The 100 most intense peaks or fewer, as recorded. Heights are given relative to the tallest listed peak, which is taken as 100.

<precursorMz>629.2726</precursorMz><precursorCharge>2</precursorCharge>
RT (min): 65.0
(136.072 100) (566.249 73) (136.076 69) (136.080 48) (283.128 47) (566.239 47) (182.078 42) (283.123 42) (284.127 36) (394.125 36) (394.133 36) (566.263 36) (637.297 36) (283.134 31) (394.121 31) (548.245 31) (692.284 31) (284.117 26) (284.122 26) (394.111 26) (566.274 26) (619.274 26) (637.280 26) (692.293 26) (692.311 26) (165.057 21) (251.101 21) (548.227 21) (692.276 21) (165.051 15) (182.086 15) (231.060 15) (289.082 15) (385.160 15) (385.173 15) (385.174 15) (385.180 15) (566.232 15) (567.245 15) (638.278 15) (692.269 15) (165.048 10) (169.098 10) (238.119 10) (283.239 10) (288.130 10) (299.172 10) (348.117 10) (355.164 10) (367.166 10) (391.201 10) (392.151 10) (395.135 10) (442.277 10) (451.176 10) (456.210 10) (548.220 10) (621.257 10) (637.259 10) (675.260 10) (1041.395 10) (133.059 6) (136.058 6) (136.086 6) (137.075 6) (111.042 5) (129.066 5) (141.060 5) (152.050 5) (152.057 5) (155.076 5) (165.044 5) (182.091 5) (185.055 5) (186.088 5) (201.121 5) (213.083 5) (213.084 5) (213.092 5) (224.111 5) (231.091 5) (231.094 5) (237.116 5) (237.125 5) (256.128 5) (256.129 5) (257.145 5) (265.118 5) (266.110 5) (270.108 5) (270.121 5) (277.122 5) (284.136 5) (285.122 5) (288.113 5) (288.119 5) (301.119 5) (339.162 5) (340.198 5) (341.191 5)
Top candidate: DDYLNAPGETY - 99%
Chemical formula: C55H76N12O22; Mass error: +8.7 ppm; Cleavages seen: 6 of 10; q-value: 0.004; Observed mass: 1256.531 Da
Ion assignments: 136.076 [imm. Y], 182.078 [y1], 231.060 [b2], 265.118 [y2-H2O], 270.108 [internal-GET-H2O], 283.128 [y2], 284.122 [internal-PGE], 285.122 [internal-PGE isotope], 288.119 [internal-GET], 299.172 [internal-LNA], 355.164 [internal-APGE], 385.173 [internal-PGET], 394.125 [b3], 451.176 [y4-H2O], 548.227 [y5-H2O], 566.249 [y5], 619.274 [y6-H2O], 621.257 [b5], 637.280 [y6], 638.278 [y6 isotope], 675.260 [b6-NH3], 692.293 [b6]

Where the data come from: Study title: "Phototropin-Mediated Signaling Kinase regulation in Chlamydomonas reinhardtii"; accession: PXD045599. Biological source: Chlamydomonas reinhardtii. Phosphoproteomics of Chlamydomonas reinhardtii wild type and phototropin mutant cells to find kinases in the phototropin signaling pathway. Cells were dark acclimated and then exposed to blue light. The peptides come from proteins digested with trypsin. Data acquired on TripleTOF 5600.